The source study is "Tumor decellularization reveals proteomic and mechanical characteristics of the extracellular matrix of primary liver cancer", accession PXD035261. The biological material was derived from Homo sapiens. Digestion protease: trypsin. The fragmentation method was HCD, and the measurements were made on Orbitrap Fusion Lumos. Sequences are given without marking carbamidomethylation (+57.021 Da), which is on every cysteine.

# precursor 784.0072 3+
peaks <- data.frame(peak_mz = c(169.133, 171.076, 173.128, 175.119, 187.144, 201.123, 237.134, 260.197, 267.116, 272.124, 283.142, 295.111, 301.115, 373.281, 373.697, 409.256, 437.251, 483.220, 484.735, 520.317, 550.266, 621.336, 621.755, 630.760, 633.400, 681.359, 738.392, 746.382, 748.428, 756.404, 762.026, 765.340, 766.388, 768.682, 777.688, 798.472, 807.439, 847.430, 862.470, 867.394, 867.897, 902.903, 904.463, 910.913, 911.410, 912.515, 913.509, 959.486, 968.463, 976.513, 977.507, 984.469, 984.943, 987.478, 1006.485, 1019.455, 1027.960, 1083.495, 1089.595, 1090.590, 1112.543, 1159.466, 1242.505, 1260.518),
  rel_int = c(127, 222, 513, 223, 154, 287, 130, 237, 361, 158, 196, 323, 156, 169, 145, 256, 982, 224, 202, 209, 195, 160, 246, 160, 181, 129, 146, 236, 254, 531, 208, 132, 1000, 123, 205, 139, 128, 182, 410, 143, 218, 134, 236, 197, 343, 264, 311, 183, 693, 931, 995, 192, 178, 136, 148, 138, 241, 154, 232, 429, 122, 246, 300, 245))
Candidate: M(+15.99)FSFSGFDSTN(+0.98)QHTVQTENR (prob. 60%); else M(+15.99)FSFSGFDSTNQ(+0.98)HTVQTENR (prob. 5%); else another sequence or form (prob. 35%)
Positional isomers that this scan does not fully resolve.
Fragment assignments (best match): 175.119 y1, 267.116 a2, 295.111 b2, 373.697 y6 2+, 746.382 y6, 847.430 y7, 867.897 y15 2+, 902.903 y16-NH3 2+, 911.410 y16 2+, 984.469 y8, 984.943 y17 2+, 1019.455 y18-H2O 2+, 1112.543 y9